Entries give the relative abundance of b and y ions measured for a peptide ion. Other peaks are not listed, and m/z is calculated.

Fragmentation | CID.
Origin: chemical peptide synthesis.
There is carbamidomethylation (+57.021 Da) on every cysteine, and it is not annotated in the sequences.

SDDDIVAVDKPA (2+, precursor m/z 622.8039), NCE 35
187.108 [220] (y2);
315.203 [140] (y3);
318.093 [20] (b3);
406.747 [10] (y8 2+);
430.230 [529] (y4);
433.120 [110] (b4);
521.774 [20] (y10 2+);
529.298 [539] (y5);
529.754 [170] (b10 2+);
546.204 [330] (b5);
578.280 [110] (b11 2+);
579.288 [70] (y11 2+);
600.335 [809] (y6);
645.273 [450] (b6);
699.404 [549] (y7);
716.310 [410] (b7);
812.488 [120] (y8);
815.378 [619] (b8);
927.515 [30] (y9);
930.405 [250] (b9);
1042.542 [40] (y10);
1058.500 [999] (b10)

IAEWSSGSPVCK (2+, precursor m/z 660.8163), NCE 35
307.143 [160] (y2);
314.171 [160] (b3);
406.212 [20] (y3);
411.195 [20] (y8 2+);
500.250 [220] (b4);
503.265 [789] (y4);
504.234 [200] (y9 2+);
568.756 [370] (y10 2+);
587.282 [140] (b5);
590.297 [240] (y5);
604.274 [70] (y11 2+);
647.318 [360] (y6);
674.314 [40] (b6);
731.336 [70] (b7);
734.350 [689] (y7);
818.368 [240] (b8);
821.382 [999] (y8);
1007.461 [490] (y9);
1014.489 [110] (b10);
1136.504 [180] (y10);
1174.520 [140] (b11);
1207.541 [50] (y11)

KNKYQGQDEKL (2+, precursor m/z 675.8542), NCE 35
243.145 [50] (b2);
260.197 [60] (y2);
371.240 [150] (b3);
389.239 [240] (y3);
481.738 [40] (b8 2+);
504.266 [30] (y4);
534.303 [20] (b4);
546.259 [170] (b9 2+);
554.785 [40] (y9 2+);
610.307 [999] (b10 2+);
611.807 [490] (y10 2+);
632.325 [80] (y5);
662.362 [100] (b5);
689.346 [250] (y6);
719.383 [80] (b6);
817.405 [90] (y7);
847.442 [60] (b7);
962.469 [689] (b8);
980.468 [270] (y8);
1091.512 [180] (b9);
1108.563 [80] (y9);
1222.606 [60] (y10)

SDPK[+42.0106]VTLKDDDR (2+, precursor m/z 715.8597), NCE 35
290.146 [100] (y2);
405.173 [30] (y3);
470.225 [20] (b4);
520.200 [30] (y4);
569.293 [30] (b5);
614.830 [999] (y10 2+);
648.295 [30] (y5);
670.341 [10] (b6);
761.379 [30] (y6);
783.425 [10] (b7);
862.427 [110] (y7);
961.495 [60] (y8);
1026.547 [30] (b9);
1141.573 [120] (b10);
1256.600 [30] (b11)

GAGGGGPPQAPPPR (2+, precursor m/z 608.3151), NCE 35
272.172 [30] (y2);
300.130 [10] (b5);
357.152 [30] (b6);
369.224 [90] (y3);
430.243 [310] (y8 2+);
458.754 [40] (y9 2+);
466.277 [999] (y4);
487.264 [20] (y10 2+);
515.775 [40] (y11 2+);
537.314 [140] (y5);
544.286 [150] (y12 2+);
551.257 [10] (b8);
665.373 [10] (y6);
679.316 [80] (b9);
750.353 [549] (b10);
762.426 [60] (y7);
847.406 [80] (b11);
859.478 [220] (y8);
916.500 [70] (y9);
944.458 [20] (b12);
973.521 [30] (y10);
1041.511 [10] (b13)

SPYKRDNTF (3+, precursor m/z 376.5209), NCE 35
166.086 [240] (y1);
185.092 [30] (b2);
267.134 [20] (y2);
348.155 [350] (b3);
381.177 [10] (y3);
431.214 [70] (b7 2+);
472.235 [480] (y7 2+);
481.738 [999] (b8 2+);
520.762 [280] (y8 2+)

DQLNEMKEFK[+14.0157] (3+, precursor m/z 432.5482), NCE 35
244.093 [130] (b2);
283.171 [10] (y4 2+);
308.197 [70] (y2);
348.691 [70] (y5 2+);
357.177 [20] (b3);
413.212 [30] (y6 2+);
470.234 [180] (y7 2+);
471.220 [80] (b4);
494.724 [20] (b8 2+);
526.776 [999] (y8 2+);
565.334 [10] (y4)

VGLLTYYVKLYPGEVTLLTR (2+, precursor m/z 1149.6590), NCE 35
383.265 [20] (b4);
389.251 [10] (y3);
502.335 [10] (y4);
603.382 [30] (y5);
647.376 [30] (b6);
695.409 [30] (y12 2+);
702.451 [120] (y6);
810.440 [70] (b7);
826.475 [30] (y14 2+);
831.493 [40] (y7);
848.471 [10] (b15 2+);
888.515 [90] (y8);
908.006 [40] (y15 2+);
909.508 [120] (b8);
955.537 [20] (b17 2+);
958.530 [60] (y16 2+);
985.568 [999] (y9);
1015.072 [170] (y17 2+);
1037.603 [80] (b9);
1071.614 [20] (y18 2+);
1100.125 [30] (y19 2+);
1150.687 [10] (b10);
1261.715 [529] (y11);
1313.750 [350] (b11);
1389.810 [460] (y12);
1410.803 [10] (b12);
1488.878 [180] (y13);
1596.867 [30] (b14);
1651.942 [130] (y14);
1815.005 [30] (y15)

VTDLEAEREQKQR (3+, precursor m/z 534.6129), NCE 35
201.123 [71] (b2);
316.150 [48] (b3);
422.741 [59] (y6 2+);
429.234 [36] (b4);
431.272 [12] (y3);
487.262 [59] (y7 2+);
522.781 [155] (y8 2+);
558.277 [12] (b5);
559.331 [12] (y4);
587.302 [250] (y9 2+);
643.844 [214] (y10 2+);
701.358 [999] (y11 2+);
714.360 [12] (b12 2+);
751.882 [868] (y12 2+);
758.357 [36] (b7)

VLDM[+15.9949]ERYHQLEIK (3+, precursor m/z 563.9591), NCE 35
213.160 [44] (b2);
260.197 [133] (y2);
462.218 [67] (b7 2+);
502.324 [22] (y4);
530.748 [133] (b8 2+);
543.806 [89] (y8 2+);
594.777 [67] (b9 2+);
604.265 [67] (b5);
630.382 [44] (y5);
651.319 [67] (b10 2+);
681.845 [89] (y10 2+);
715.840 [888] (b11 2+);
739.359 [999] (y11 2+);
772.382 [89] (b12 2+);
795.901 [311] (y12 2+)

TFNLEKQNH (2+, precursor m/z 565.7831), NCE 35
249.123 [250] (b2);
270.120 [80] (y2);
363.166 [240] (b3);
384.704 [30] (y6 2+);
398.178 [100] (y3);
431.227 [20] (b7 2+);
441.725 [999] (y7 2+);
476.250 [140] (b4);
488.248 [10] (b8 2+);
515.259 [190] (y8 2+);
526.273 [500] (y4);
605.293 [120] (b5);
655.316 [500] (y5);
733.388 [30] (b6);
768.400 [320] (y6);
861.446 [90] (b7);
882.443 [509] (y7);
975.489 [340] (b8)